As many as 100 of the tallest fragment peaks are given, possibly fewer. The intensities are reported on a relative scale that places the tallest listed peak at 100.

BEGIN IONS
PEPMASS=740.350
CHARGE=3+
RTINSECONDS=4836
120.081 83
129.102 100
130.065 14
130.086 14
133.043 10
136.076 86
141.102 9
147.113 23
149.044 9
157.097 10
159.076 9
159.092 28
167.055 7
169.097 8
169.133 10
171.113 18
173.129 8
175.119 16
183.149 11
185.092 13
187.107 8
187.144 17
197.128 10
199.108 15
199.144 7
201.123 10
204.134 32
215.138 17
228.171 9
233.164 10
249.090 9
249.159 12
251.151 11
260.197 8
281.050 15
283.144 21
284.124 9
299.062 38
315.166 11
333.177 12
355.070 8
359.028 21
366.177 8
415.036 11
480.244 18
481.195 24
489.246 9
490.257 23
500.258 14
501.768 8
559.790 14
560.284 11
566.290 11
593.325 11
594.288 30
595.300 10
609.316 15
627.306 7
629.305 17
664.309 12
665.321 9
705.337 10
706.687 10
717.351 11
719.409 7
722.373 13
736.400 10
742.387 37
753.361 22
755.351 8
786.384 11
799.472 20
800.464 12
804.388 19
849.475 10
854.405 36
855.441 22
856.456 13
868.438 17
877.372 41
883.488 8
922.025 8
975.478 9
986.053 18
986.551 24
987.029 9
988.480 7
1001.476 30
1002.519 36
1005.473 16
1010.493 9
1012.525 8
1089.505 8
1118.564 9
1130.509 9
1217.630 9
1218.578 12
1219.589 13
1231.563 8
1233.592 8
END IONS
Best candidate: VKSSEWSPSTEFTC[+57.0215]LFEGK (99%)
Modified residues: carbamidomethylation on C14; Share of listed intensity explained: 33%; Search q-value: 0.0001; Species: Dicentrarchus labrax
Fragment assignments: 147.113 y1, 204.134 y2, 333.177 y3, 480.244 y4, 593.325 y5, 753.361 y6, 854.405 y7, 1001.476 y8, 1130.509 y9, 1231.563 y10, 228.171 b2, 717.351 b6, 804.388 b7, 988.480 b9, 1089.505 b10, 1218.578 b11, 129.102 y1-H2O, 130.086 y1-NH3, 187.107 y2-NH3, 315.166 y3-H2O, 786.384 b7-H2O, 120.081 imm(F), 133.043 imm(C(cam)), 159.092 imm(W), 1219.589 b11 13C
Looks chimeric with: TM[+15.9949]ELNRPFLVFILEHSTR, 3+, precursor 740.39. Ions: 175.119 y1, 249.090 b2, 500.258 y4, 742.387 y6, 1118.564 b9, 1217.630 b10

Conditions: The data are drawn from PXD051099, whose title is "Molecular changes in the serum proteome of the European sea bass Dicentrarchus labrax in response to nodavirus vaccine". Sample from Dicentrarchus labrax. Experimental condition: material: blood serum. Proteolysis was carried out with trypsin. Spectra from Orbitrap Exploris 480.